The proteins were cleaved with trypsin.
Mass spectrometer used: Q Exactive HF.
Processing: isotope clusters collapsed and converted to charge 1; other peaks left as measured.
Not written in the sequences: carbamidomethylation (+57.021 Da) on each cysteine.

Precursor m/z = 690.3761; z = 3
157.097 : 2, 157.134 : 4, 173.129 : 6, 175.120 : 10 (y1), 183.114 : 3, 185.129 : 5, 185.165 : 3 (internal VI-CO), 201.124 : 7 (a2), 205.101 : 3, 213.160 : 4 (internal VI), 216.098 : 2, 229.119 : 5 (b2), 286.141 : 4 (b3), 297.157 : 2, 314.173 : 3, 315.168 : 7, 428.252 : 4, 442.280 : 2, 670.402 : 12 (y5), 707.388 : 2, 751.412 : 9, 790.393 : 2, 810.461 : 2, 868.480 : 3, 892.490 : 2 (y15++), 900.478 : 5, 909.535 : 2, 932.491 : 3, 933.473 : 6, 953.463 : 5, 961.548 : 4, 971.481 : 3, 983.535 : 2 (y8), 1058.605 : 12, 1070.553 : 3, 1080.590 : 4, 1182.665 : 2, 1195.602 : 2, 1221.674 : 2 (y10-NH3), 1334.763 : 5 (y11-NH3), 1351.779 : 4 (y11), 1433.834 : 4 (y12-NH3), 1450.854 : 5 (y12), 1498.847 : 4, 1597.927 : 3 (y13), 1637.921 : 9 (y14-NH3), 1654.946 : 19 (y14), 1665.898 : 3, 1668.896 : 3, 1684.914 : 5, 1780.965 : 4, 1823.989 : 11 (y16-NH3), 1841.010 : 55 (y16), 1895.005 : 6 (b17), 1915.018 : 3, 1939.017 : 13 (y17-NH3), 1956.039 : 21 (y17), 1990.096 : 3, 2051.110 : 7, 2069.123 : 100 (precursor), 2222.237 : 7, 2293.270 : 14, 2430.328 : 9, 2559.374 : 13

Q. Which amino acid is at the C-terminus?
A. R = arginine.

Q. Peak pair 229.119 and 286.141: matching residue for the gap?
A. The peaks are 57.022 apart, matching glycine (G) with residue mass 57.021.

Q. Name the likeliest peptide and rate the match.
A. LDGEGFVIVRPSELRPER 99%